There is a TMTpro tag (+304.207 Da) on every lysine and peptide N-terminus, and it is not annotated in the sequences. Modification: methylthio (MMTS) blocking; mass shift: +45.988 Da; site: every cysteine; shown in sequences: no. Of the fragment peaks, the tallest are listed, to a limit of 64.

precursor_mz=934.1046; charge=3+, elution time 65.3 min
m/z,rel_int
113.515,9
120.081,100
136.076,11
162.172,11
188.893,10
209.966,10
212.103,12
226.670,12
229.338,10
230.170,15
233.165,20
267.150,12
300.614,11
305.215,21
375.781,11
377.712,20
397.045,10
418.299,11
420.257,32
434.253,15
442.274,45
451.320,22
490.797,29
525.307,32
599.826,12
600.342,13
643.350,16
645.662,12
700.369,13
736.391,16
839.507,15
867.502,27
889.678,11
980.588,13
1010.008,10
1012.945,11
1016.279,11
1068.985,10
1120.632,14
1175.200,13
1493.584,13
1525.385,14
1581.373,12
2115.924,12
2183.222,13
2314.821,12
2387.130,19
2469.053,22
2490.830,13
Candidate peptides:
* HTGPGILSM[+15.9949]ANAGPNTNGSQFFIC - fairly confident
Formula: C114[13C]7H187N31[15N]2O37S3
Calculated monoisotopic mass: 2799.3103 Da
Error: -6.6 ppm
Intensity explained: 44%
Cleavages seen: 7 of 23
Precursor neutral mass: 2799.292 Da
Specificity: one end was not made by the enzyme
Peak identities: 120.08 -> F immonium, 212.10 -> internal-GPG, 305.22 -> whole tag, 377.71 -> b5++, 434.25 -> b6++, 442.27 -> b1, 490.80 -> b7++, 525.31 -> b2-H2O, 600.34 -> b3, 643.35 -> b10++, 700.37 -> b11++, 839.51 -> a6, 867.50 -> b6, 980.59 -> b7

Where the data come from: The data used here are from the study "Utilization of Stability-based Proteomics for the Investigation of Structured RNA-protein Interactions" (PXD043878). The sample was obtained from Homo sapiens. Conditions of this sample: strain: LNCaP; material: nuclear lysate. The peptides result from digestion with trypsin. Acquisition: HCD on Orbitrap Exploris 480.